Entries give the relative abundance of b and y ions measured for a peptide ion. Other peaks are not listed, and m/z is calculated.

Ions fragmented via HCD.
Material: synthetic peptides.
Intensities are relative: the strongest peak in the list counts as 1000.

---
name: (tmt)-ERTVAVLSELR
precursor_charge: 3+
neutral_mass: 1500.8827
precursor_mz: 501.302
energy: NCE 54
peak_mz: [175.1190,258.1606,288.2030,308.6844,309.1845,358.7187,359.2128,393.7372,394.2372,417.2456,443.2714,443.7715,499.8134,504.2776,515.3139,572.3458,616.3616,617.3617,715.4300,716.4301,786.4671,787.4672,885.5355,886.5356]
y: [1000,200,660,120,60,60,290,260,200,40,140,110,30,140,30,130,30,110,50,60,110,120,30,50]
ann: ["y1","b2²⁺","y2","b3²⁺","y5²⁺","y6²⁺","b1","b5²⁺","y7²⁺","y3","b6²⁺","y8²⁺","b7²⁺","y4","b2","y10²⁺","b3","y5","b4","y6","b5","y7","b6","y8"]

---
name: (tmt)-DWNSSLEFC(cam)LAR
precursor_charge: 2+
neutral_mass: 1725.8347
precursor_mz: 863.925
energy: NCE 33
peak_mz: [175.1190,345.1971,519.2708,531.2765,645.3194,666.3392,732.3514,795.3818,819.3834,932.4675,995.4979,1061.5101,1082.5299,1196.5729,1208.5785,1368.6091,1382.6521,1552.7303]
y: [700,1000,90,290,310,520,200,110,290,230,240,530,270,220,220,170,710,120]
ann: ["y1","b1","y4","b2","b3","y5","b4","y6","b5","b6","y8","b7","y9","y10","b8","b9","y11","b11"]

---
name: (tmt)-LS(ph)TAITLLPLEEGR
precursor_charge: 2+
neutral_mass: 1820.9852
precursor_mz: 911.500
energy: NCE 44
peak_mz: [175.1190,232.1404,343.2543,361.1830,490.2256,603.3097,682.3374,700.3624,795.4215,813.4465,926.5306,1009.5532,1027.5782,1140.6624,1211.6995,1312.7471]
y: [670,1000,780,660,110,40,120,770,80,290,220,60,270,170,160,140]
ann: ["y1","y2","b1","y3","y4","y5","b4","y6","b5","y7","y8","b7","y9","y10","y11","y12"]

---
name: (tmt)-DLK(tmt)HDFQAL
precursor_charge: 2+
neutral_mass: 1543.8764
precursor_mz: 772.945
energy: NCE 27
peak_mz: [331.1976,345.1971,458.2812,476.8026,478.2660,534.3161,600.8505,607.8503,671.8796,707.3982,730.3519,815.5391,952.5980,1067.6250,1087.6097,1200.6938,1214.6934]
y: [10,130,30,120,20,1000,20,240,800,720,50,60,10,40,20,50,20]
ann: ["y3","b1","b2","b4²⁺","y4","b5²⁺","y8²⁺","b6²⁺","b7²⁺","b8²⁺","y6","b3","b4","b5","y7","y8","b6"]

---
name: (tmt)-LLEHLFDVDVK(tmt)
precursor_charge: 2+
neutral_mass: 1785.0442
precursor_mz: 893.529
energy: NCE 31
peak_mz: [343.2543,376.2757,456.3383,475.3441,585.3809,590.3711,601.3425,656.3610,689.4395,722.4398,804.4664,835.5239,951.5349,982.5923,1064.6189,1097.6193,1196.6876,1201.6779,1311.7146,1330.7205,1410.7831,1443.8044]
y: [390,570,330,1000,650,230,60,40,530,570,240,470,530,140,370,520,160,420,670,210,160,170]
ann: ["b1","y1","b2","y2","b3","y3","y8²⁺","b9²⁺","y4","b4","y5","b5","y6","b6","y7","b7","b8","y8","b9","y9","b10","y10"]

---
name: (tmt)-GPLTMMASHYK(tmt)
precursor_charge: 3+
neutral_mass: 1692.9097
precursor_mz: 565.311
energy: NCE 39
peak_mz: [287.1917,338.7026,376.2757,382.2186,384.2444,417.7372,483.2574,497.3285,539.3391,578.2963,598.3762,676.3979,704.3699,729.4167,763.4300,834.4671,860.4572,931.4943,965.5076,1018.5263,1096.5481]
y: [80,360,540,130,20,40,20,160,1000,20,520,190,10,490,170,100,180,130,40,130,20]
ann: ["b1","y3²⁺","y1","y4²⁺","b2","y5²⁺","y6²⁺","b3","y2","b9²⁺","b4","y3","y10²⁺","b5","y4","y5","b6","b7","y6","b8","y7"]

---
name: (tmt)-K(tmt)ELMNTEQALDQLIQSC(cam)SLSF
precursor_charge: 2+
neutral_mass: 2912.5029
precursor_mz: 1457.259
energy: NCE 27
peak_mz: [453.2344,587.4281,613.2650,700.2971,716.4707,808.9578,828.3557,829.5547,866.4712,930.5005,941.4397,960.5953,987.0425,1043.5846,1054.5238,1074.6382,1107.6139,1151.1299,1175.6858,1182.5823,1231.1451,1274.6613,1297.6093,1304.7284,1331.2032,1374.7192,1410.6934,1432.7870,1503.8241,1616.9082,1731.9352,1859.9938,1973.0778]
y: [30,120,80,160,110,140,510,100,410,520,190,130,1000,950,70,130,970,310,90,180,220,420,50,200,680,530,40,130,130,160,130,30,60]
ann: ["y4","b1","y5","y6","b2","b10²⁺","y7","b3","b11²⁺","b12²⁺","y8","b4","b13²⁺","b14²⁺","y9","b5","b15²⁺","b16²⁺","b6","y10","b17²⁺","b18²⁺","y11","b7","b19²⁺","b20²⁺","y12","b8","b9","b10","b11","b12","b13"]

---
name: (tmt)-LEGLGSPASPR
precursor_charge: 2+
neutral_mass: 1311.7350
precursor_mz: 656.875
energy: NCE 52
peak_mz: [175.1190,272.1717,343.2543,359.2037,430.2408,472.2969,527.2936,529.3184,614.3256,642.4024,671.3471,699.4238,786.4559,841.4526]
y: [623,478,609,87,43,623,203,1000,29,391,43,522,246,87]
ann: ["y1","y2","b1","y3","y4","b2","y5","b3","y6","b4","y7","b5","b6","y9"]